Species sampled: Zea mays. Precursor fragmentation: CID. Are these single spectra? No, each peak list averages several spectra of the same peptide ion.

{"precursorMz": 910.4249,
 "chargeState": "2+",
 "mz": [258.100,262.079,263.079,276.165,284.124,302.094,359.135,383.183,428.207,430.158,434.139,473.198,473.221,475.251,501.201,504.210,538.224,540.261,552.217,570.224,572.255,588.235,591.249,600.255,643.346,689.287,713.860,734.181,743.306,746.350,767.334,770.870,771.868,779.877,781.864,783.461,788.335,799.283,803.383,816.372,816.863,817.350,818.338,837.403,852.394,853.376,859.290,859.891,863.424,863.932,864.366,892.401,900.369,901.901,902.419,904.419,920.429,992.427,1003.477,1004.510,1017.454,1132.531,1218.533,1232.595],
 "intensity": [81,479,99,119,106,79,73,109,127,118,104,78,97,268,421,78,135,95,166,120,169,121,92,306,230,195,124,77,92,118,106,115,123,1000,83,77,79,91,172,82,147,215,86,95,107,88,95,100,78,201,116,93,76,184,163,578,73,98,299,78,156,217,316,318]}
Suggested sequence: TC[Carbamidomethyl]PAASTQVTC[Carbamidomethyl]PAAAASR
Confidence: high
Modifications: carbamidomethylation on C2 and carbamidomethylation on C11 | Chemical formula: C72H122N24O27S2 | Intensity explained: 51% | Backbone bonds with an ion: 11 of 17 | Order not shown by the fragments: P12-A13, A14-R18
Annotated peaks: 779.877 is y16^2, 904.419 is y9, 262.079 is b2, 501.201 is b5, 1232.595 is y12, 1003.477 is y10, 475.251 is y5, 643.346 is y7, 817.350 is b8, 689.287 is b7, 901.901 is precursor-NH3^2, 803.383 is y8, 1017.454 is b10, 428.207 is int(PAAST), 588.235 is b6, 570.224 is b6-H2O, 770.870 is y16-H2O^2, 859.891 is y17^2, 263.079 is b2 iso1, 359.135 is b3